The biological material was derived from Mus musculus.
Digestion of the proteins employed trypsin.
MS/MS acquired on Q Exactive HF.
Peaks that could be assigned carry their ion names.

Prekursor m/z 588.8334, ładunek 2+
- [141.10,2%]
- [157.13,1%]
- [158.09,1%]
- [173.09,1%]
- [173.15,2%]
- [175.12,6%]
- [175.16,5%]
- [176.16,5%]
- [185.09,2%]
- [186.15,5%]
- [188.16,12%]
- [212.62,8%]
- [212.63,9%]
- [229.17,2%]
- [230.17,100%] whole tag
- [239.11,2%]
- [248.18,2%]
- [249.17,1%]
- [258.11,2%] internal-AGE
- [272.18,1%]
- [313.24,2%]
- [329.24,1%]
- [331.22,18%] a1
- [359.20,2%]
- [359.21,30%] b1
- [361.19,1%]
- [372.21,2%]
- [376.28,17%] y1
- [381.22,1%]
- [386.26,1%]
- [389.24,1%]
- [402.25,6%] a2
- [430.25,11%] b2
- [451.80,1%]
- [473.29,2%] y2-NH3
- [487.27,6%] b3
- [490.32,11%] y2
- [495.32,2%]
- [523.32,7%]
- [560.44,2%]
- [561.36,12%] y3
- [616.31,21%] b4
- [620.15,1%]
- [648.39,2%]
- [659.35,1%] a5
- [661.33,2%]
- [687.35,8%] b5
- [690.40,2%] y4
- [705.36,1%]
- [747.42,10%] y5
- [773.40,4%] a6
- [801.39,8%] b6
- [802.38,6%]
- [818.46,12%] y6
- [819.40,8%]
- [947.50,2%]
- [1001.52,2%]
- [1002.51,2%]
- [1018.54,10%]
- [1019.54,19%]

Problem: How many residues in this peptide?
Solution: A total of 7 residues.

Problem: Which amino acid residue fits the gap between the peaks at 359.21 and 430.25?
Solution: gap=71.04; residue=alanine (A); residue mass=71.04

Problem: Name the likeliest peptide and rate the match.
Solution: (tmt)-EAGEANK(tmt)
Assignment confidence: secure

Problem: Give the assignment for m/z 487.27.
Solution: mz=487.27; ion=b3; description=the first 3 residues (EAG), charge 1+

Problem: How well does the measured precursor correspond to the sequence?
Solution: The calculated m/z is 588.8349, so the error is -2.5 ppm.